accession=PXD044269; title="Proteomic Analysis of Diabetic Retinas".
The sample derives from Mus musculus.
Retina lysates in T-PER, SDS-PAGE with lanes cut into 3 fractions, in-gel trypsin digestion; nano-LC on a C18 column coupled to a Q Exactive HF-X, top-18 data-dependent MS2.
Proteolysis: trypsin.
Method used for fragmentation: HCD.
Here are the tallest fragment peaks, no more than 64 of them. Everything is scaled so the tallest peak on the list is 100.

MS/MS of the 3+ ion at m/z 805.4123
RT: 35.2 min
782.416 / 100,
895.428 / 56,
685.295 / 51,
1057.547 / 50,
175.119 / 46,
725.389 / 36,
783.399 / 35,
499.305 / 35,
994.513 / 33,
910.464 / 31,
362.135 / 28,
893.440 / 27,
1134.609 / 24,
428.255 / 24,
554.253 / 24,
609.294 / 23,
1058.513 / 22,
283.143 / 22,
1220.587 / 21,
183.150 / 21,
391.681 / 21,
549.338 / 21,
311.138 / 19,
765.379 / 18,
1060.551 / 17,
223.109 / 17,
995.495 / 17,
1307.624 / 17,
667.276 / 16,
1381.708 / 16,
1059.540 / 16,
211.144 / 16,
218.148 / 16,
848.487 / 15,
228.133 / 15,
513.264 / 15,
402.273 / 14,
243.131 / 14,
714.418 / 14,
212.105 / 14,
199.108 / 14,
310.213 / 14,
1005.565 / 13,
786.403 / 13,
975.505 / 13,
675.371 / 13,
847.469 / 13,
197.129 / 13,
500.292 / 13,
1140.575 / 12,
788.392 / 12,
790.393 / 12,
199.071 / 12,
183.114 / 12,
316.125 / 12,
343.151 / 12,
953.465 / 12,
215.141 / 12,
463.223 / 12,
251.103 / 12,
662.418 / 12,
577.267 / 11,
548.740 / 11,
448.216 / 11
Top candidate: PGGPSSAMPLVLSYFQGPEAGPVR (confidence 0.99)
Chemical formula: C109H168N28O32S
Calculated mass: 2413.2100 Da
Intensity explained: 55%
Bonds covered: 14 of 23
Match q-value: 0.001
Precursor neutral mass: 2413.215 Da
Cleavage: one end was not made by the enzyme
Residues whose order the peaks leave open: P1-G3, P4-A7, P9-L10, P18-E19, G21-V23
Assigned peaks: y8 782.42, b10 895.43, b8 685.30, y10 1057.55, y1 175.12, y7 725.39, y5 499.31, b11 994.51, y9 910.46, y9-NH3 893.44, y4 428.26, b7 554.25, internal YF-CO 283.14, y11 1220.59, internal PL-CO 183.15, internal YF 311.14, y8-NH3 765.38, internal SY-CO 223.11, y12 1307.62, b8-H2O 667.28, internal PL 211.14, b3 212.11, internal PLV 310.21, internal PV 197.13, internal SY 251.10